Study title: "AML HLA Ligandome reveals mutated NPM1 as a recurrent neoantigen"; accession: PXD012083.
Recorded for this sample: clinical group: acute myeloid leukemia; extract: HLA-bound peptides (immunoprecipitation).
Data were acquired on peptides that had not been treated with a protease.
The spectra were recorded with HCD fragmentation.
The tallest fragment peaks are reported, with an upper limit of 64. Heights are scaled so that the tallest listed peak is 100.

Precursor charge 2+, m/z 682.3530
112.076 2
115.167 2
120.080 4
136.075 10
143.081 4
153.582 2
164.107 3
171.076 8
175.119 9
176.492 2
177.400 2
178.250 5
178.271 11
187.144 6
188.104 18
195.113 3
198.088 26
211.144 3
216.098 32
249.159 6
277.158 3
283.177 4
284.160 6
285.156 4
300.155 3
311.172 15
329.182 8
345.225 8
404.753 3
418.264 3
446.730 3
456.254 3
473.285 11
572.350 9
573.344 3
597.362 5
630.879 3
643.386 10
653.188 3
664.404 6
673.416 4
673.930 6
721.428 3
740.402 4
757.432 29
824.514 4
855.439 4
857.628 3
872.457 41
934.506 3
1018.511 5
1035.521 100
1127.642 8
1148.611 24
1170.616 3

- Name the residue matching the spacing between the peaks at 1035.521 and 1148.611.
  With a residue mass of 113.084, leucine or isoleucine (L/I) matches the gap of 113.090.

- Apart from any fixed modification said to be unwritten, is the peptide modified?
  No, none.

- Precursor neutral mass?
  1362.691 Da, i.e. (m/z − 1.00728) × 2.

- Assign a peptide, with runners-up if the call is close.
  - NTIYDNAVQGLR 99%

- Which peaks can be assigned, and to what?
  Y immonium = 136.075, y1 = 175.119, a2 = 188.104, b2-H2O = 198.088, b2 = 216.098, internal-NAV = 285.156, b3-H2O = 311.172, b3 = 329.182, y3 = 345.225, y4-NH3 = 456.254, y4 = 473.285, y5 = 572.350, y6 = 643.386, y7-NH3 = 740.402, y7 = 757.432, y8-NH3 = 855.439, y8 = 872.457, y9 = 1035.521, y10 = 1148.611

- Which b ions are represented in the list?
  b2 and b3.

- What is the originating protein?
  Leucine-rich repeat-containing protein 59 (LRRC59, Q96AG4), residues 281 to 292.